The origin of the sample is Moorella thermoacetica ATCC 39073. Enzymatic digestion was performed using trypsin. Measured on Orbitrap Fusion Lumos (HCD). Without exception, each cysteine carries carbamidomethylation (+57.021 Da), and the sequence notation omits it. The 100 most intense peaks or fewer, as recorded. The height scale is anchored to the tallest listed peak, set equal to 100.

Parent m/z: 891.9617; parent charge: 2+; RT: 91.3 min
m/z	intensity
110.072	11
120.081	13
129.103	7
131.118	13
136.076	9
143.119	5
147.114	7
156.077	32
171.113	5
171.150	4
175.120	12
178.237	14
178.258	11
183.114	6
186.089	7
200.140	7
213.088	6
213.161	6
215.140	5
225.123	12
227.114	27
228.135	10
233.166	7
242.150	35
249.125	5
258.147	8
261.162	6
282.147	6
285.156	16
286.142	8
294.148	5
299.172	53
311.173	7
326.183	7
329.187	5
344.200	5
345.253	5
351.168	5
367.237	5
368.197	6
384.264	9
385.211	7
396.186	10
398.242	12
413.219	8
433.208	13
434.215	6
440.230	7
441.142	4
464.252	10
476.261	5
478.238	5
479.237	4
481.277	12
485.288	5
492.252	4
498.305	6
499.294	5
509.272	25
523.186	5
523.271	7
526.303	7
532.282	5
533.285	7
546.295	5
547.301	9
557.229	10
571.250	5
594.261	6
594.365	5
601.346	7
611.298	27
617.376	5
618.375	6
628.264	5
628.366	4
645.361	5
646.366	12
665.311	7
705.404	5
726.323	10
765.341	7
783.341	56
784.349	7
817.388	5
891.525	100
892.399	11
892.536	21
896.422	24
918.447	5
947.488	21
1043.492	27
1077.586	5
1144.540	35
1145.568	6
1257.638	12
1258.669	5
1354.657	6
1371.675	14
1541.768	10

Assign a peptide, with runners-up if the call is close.
LQGLNLTFIGDGNNVAH - 0.99

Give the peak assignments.
mz,ion
156.077,y1
227.114,y2
326.183,y3
440.230,y4
611.298,y6
726.323,y7
783.341,y8
896.422,y9
1043.492,y10
1144.540,y11
1257.638,y12
1371.675,y13
1541.768,y15
242.150,b2
299.172,b3
526.303,b5
594.261,y6-NH3
1354.657,y13-NH3
225.123,b2-NH3
282.147,b3-NH3
509.272,b5-NH3
498.305,a5
143.119,int(GL-CO)
171.113,int(GL)
186.089,int(QG)
200.140,int(LN-CO)
215.140,int(LT)
228.135,int(LN)
233.166,int(FI-CO)
249.125,int(TF)
261.162,int(FI)
285.156,int(GLN)
286.142,int(IGD)
398.242,int(GLNL)
433.208,int(FIGD)
110.072,immonium H
120.081,immonium F
434.215,int(FIGD) 13C
784.349,y8 13C

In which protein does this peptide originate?
Ornithine carbamoyltransferase (Moth_2286, Q2RG66), residues 156 to 172.